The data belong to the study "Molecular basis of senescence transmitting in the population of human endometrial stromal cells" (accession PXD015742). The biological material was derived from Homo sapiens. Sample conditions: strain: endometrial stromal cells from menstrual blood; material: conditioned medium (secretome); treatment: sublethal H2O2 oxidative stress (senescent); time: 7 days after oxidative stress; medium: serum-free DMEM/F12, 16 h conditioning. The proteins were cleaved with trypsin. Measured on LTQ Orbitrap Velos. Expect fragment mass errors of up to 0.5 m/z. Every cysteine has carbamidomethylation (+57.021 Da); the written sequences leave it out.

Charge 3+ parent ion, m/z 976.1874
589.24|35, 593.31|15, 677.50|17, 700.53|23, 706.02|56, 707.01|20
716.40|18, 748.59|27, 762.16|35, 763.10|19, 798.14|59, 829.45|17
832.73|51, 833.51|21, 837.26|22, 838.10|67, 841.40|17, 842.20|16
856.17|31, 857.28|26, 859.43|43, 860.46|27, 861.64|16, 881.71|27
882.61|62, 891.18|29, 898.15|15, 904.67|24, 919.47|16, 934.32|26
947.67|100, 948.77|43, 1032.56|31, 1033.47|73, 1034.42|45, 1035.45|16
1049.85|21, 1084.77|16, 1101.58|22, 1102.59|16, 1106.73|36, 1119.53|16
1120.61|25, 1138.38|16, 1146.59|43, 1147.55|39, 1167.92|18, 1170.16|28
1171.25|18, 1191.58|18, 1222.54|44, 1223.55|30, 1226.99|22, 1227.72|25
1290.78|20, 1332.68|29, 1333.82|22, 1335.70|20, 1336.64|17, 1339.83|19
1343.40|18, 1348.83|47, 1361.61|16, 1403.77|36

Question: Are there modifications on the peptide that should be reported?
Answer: Yes, namely oxidation on M20.

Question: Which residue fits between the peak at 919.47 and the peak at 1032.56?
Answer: The peaks are 113.09 apart, matching leucine or isoleucine (L/I) with residue mass 113.08.

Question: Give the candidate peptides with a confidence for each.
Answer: SRPHDNIVISPHGIASVLGM[+15.9949]LQLGADGR
Reliability: very strong

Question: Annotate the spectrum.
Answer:
  593.31 b5
  677.50 b12²⁺
  706.02 b13²⁺
  716.40 y7
  798.14 b15²⁺
  829.45 y8
  841.40 b16²⁺
  856.17 y17²⁺
  891.18 b17²⁺
  904.67 y18²⁺
  919.47 b8
  947.67 b18²⁺
  1032.56 b9
  1033.47 y10
  1034.42 y10 iso1
  1049.85 b20²⁺
  1101.58 b10-H2O or y22-H2O²⁺
  1119.53 b10
  1146.59 y11
  1147.55 y11 iso1
  1167.92 y23²⁺
  1170.16 b22²⁺
  1226.99 b23²⁺
  1290.78 b25²⁺
  1332.68 y13
  1333.82 y13 iso1
  1335.70 b12-H2O
  1403.77 y14

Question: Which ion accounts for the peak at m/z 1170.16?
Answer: The annotation at m/z 1170.16 is b22²⁺, which stands for the first 22 residues (SRPHDNIVISPHGIASVLGMLQ), charge 2+.

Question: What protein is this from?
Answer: Glia-derived nexin (SERPINE2, P07093), residues 45 to 72.